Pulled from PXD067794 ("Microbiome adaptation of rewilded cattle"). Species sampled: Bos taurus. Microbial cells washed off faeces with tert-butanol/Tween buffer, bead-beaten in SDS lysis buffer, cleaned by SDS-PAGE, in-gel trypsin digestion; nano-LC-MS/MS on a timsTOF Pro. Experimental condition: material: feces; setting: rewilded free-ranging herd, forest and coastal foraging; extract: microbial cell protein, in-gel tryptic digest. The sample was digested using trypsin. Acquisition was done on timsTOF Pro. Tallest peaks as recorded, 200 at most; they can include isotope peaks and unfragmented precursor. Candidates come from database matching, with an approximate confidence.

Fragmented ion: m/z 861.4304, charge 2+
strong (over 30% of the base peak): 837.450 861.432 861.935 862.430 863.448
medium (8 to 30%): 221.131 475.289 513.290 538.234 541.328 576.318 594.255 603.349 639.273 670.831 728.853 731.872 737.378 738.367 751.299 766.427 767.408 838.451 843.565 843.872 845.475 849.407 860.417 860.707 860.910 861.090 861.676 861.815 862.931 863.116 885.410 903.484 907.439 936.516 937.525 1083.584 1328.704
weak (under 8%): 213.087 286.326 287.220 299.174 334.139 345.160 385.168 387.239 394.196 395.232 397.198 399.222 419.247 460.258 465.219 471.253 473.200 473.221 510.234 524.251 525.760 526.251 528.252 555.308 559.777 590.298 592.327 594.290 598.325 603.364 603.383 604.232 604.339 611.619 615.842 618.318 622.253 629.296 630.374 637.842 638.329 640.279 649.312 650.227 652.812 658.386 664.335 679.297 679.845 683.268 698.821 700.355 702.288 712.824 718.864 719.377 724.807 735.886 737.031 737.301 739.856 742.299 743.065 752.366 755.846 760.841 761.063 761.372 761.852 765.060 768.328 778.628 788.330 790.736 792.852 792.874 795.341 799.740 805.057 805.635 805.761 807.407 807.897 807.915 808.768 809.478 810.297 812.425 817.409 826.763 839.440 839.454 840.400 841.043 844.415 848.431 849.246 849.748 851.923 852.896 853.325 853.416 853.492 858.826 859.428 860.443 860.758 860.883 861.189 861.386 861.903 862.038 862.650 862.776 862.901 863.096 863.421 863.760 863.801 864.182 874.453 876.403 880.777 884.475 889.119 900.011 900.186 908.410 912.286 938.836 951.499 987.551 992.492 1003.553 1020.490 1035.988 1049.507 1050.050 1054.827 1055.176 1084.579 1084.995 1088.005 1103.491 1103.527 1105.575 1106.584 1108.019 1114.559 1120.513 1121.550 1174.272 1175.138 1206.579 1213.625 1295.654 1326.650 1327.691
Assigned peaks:
mz,ion
475.289,y_4
603.349,y_5 +Q
837.450,y_7 +AY
936.516,y_8 +V
1083.584,y_9 +F
1326.650,y_11 +NE
737.378,y_12(2+) +F
510.234,b_4
639.273,b_5 +E
885.410,b_7 +FV
728.853,y_12-NH3(2+)
622.253,b_5-NH3
768.328,b_6-H2O
221.131,a_2
861.432,prec(2+)
538.234,internal FFNE
640.279,b_5 M+1
838.451,y_7 M+1
839.454,y_7 M+2
937.525,y_8 M+1
1084.579,y_9 M+1
Best hit: TFFNEFVAYQQLSK
Estimated confidence: secure
Runners-up: none found
Formula: C82H116N18O23
Share of listed intensity explained: 19%
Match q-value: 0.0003
From protein: Sodium/nucleoside cotransporter (SLC28A3, F1MGR1)
Residues: 523-536
Species: Bos taurus
Observed mass: 1720.846 Da
Order taken from the database: T1-F2, A8-Y9, Q11-K14